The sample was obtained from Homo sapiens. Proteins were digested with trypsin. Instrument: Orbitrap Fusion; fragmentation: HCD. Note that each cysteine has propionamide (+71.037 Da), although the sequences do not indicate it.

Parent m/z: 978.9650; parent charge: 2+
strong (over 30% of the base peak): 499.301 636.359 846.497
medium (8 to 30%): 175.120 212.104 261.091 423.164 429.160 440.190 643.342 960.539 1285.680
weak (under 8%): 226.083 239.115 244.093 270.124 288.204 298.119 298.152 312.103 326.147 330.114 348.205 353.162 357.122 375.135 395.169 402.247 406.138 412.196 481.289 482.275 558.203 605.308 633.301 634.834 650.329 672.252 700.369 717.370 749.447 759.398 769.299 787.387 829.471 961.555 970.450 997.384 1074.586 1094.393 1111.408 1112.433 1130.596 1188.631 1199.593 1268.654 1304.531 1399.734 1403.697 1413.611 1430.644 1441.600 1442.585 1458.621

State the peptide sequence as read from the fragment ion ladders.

Precursor: m/z 978.9650; charge: 2+; neutral mass: 1955.915 Da.

From the C-terminus, the y series, with water plus one proton (19.018) as its origin:
y1 175.120: +156.102 = R
y2 288.204: +113.084 = L/I
y3 402.247: +114.043 = N
y4 499.301: +97.054 = P
y5 636.359: +137.058 = H
y6 749.447: +113.088 = L/I
y7 846.497: +97.050 = P
y8 960.539: +114.042 = N
y9 1074.586: +114.047 = N
y10 1188.631: +114.045 = N
y11 1285.680: +97.049 = P
y12 1399.734: +114.054 = N
Difference between MH+ and the last y ion: 557.19 = an unread stretch

The b-ion series, read from the N-terminus, with a start of 1.007 (one proton):
b? 298.119: +297.112 = an unread stretch
b? 429.160: +131.041 = M
b? 558.203: +129.043 = E
b? 672.252: +114.049 = N
b? 769.299: +97.047 = P
b? 997.384: +228.085 = perhaps M + P, or N + N (order unknown)
b? 1458.621: +461.237 = an unread stretch

From these steps alone: (297.112 Da)MENPNNNPLHPNLR. L stands for leucine or isoleucine, which have the same mass.

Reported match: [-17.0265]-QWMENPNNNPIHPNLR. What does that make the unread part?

[-17.0265]-QW weighs 297.111, for the gap of 297.112.
Total: 1955.906 Da calculated, 1955.915 Da from the precursor.

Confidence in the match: high, 99%
Annotated peaks: 175.120 -> y1+, 288.204 -> y2+, 402.247 -> y3+, 499.301 -> y4+, 636.359 -> y5+, 749.447 -> y6+, 846.497 -> y7+, 960.539 -> y8+, 1074.586 -> y9+, 1188.631 -> y10+, 1285.680 -> y11+, 643.342 -> y11++, 1399.734 -> y12+, 700.369 -> y12++, 298.119 -> b2+, 429.160 -> b3+, 558.203 -> b4+, 672.252 -> b5+, 769.299 -> b6+, 997.384 -> b8+, 1458.621 -> b12+, 481.289 -> y4-H2O+, 482.275 -> y4-NH3+, 829.471 -> y7-NH3+, 1268.654 -> y11-NH3+, 634.834 -> y11-NH3++, 1094.393 -> b9-NH3+, 1304.531 -> b11-NH3+, 1441.600 -> b12-NH3+, 270.124 -> a2+, 970.450 -> precursor-NH3++, 212.104 -> int(NP), 226.083 -> int(EN-H2O), 244.093 -> int(EN), 261.091 -> int(ME), 326.147 -> int(NPN), 348.205 -> int(PIH), 357.122 -> int(MEN-H2O), 375.135 -> int(MEN), 440.190 -> int(NPNN), 650.329 -> int(PNNNPI)